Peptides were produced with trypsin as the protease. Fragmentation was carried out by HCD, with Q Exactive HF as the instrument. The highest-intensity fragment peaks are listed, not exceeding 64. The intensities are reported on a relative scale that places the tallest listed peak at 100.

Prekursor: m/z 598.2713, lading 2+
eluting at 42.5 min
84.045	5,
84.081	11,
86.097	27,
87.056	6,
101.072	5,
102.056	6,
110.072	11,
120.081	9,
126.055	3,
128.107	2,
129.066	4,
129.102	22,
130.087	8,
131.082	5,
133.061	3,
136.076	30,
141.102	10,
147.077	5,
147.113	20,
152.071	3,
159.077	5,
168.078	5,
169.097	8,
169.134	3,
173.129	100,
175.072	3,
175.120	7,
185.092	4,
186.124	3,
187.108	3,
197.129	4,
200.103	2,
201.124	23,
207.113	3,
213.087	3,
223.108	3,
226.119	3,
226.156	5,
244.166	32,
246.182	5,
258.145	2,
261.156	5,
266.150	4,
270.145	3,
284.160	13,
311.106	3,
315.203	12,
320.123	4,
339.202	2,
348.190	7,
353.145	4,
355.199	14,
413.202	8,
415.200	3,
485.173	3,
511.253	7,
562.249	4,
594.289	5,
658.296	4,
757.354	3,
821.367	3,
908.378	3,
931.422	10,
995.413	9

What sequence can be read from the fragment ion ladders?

Precursor at m/z 598.2713 and 2+, hence neutral mass 1194.528 Da.

Start at 19.018 (water plus a proton) and follow the y series from the C-terminus:
y1 147.113: +128.095 = K
y2 261.156: +114.043 = N
y3 348.190: +87.034 = S
y4 511.253: +163.063 = Y
y5 658.296: +147.043 = M(+15.99)
y7 908.378: +250.082 = a gap that may be S + Y (this step gives no order)
y8 995.413: +87.035 = S
Intact peptide (MH+) less the final y ion: 200.12 = a gap that may be L/I + S, or T + V (this step gives no order)

Result: <gap 200.12>S<gap 250.082>M(ox)YSNK, incomplete where a mass is shown.

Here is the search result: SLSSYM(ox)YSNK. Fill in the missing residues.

200.12 = SL (calculated 200.116)
250.082 = SY (calculated 250.095)
Peptide mass: 1194.523 Da (calculated).

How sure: confident
Assignments:
m/z 84.081: imm K-17
m/z 86.097: imm L/I
m/z 87.056: imm N
m/z 129.102: y1-18
m/z 130.087: y1-17
m/z 136.076: imm Y
m/z 147.077: int. SS-28
m/z 147.113: y1
m/z 173.129: a2
m/z 175.072: int. SS
m/z 201.124: b2
m/z 261.156: y2
m/z 270.145: b3-18
m/z 311.106: int. YM(ox)
m/z 348.190: y3
m/z 485.173: int. SSYM(ox)
m/z 511.253: y4
m/z 594.289: y5-64
m/z 658.296: y5
m/z 757.354: y6-64
m/z 908.378: y7
m/z 931.422: y8-64
m/z 995.413: y8